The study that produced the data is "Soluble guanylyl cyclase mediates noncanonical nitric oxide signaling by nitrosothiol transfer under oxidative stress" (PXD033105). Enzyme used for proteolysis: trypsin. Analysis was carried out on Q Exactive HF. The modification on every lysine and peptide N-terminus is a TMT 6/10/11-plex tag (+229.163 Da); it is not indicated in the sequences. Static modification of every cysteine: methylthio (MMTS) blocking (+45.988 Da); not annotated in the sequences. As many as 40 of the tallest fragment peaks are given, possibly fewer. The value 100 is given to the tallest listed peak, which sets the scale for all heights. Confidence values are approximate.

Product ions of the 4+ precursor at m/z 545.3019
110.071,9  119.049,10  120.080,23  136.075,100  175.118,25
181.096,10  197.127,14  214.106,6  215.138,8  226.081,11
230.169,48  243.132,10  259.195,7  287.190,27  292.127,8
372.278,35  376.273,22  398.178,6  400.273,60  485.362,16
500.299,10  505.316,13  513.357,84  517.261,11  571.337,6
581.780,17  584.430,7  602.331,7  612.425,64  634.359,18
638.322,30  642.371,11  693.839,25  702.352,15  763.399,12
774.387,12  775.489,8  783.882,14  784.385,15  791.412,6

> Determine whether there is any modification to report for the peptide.
Modifications to report: none.

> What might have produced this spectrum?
{"GLIVYQLENQPSEFRR": "confident"}

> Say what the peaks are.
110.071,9[none]  119.049,10[none]  120.080,23[imm F]  136.075,100[imm Y]  175.118,25[y1]
181.096,10[none]  197.127,14[none]  214.106,6[none]  215.138,8[int LE-CO]  226.081,11[none]
230.169,48[intact tag]  243.132,10[int LE]  259.195,7[a1]  287.190,27[b1]  292.127,8[int YQ]
372.278,35[a2]  376.273,22[none]  398.178,6[none]  400.273,60[b2]  485.362,16[a3]
500.299,10[none]  505.316,13[none]  513.357,84[b3]  517.261,11[y8(2+)]  571.337,6[none]
581.780,17[y9(2+)]  584.430,7[a4]  602.331,7[none]  612.425,64[b4]  634.359,18[none]
638.322,30[y10(2+)]  642.371,11[none]  693.839,25[y11-NH3(2+)]  702.352,15[y11(2+)]  763.399,12[none]
774.387,12[y6-NH3]  775.489,8[b5]  783.882,14[y12(2+)]  784.385,15[y12(2+)+i]  791.412,6[y6]

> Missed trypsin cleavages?
1 left uncut: after R15.

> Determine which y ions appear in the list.
y1, y6, y8, y9, y10, y11 and y12.